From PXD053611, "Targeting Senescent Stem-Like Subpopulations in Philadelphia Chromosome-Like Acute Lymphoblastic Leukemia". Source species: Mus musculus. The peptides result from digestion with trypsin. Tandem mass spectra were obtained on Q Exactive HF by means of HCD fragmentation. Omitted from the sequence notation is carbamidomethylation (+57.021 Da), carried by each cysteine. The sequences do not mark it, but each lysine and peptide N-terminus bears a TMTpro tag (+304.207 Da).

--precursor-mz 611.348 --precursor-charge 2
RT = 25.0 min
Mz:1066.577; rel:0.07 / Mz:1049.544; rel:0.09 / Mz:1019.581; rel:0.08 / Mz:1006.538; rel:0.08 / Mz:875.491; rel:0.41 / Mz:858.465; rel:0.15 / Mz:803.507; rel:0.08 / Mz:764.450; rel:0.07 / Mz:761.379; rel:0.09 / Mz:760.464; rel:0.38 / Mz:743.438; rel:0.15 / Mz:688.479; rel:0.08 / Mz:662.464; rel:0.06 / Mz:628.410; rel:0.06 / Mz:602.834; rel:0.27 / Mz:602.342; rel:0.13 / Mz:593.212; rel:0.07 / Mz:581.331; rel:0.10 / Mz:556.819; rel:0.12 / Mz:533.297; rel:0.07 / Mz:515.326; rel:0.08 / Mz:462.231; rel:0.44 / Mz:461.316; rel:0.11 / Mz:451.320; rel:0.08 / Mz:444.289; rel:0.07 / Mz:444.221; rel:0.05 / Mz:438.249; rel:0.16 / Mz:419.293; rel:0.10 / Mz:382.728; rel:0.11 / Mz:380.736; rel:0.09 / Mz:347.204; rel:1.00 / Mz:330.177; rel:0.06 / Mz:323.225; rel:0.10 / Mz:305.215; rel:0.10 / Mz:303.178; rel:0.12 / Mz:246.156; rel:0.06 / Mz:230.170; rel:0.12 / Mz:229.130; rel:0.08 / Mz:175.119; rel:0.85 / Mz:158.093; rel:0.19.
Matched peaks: 158.09 -> y1-NH3, 175.12 -> y1, 229.13 -> y2-NH3, 246.16 -> y2, 305.22 -> tag ion, 330.18 -> y3-NH3, 347.20 -> y3, 380.74 -> b4^2, 438.25 -> b5^2, 444.22 -> y4-H2O, 461.32 -> b1, 462.23 -> y4, 515.33 -> b2-NH3, 602.34 -> p-H2O^2, 602.83 -> p-NH3^2, 628.41 -> b3-NH3, 743.44 -> b4-NH3, 760.46 -> b4, 761.38 -> y7, 858.47 -> b5-NH3, 875.49 -> b5
Best match: RALDDTAR
Reliability: 99%
Modifications: only the fixed ones | Elemental formula: C44[13C]7H89N15[15N]2O17 | Calculated mass: 1220.6798 Da | Matched intensity: 75% | Source protein: Lamin-B1 (Lmnb1, P14733) | Organism: Mus musculus | Observed mass: 1220.681 Da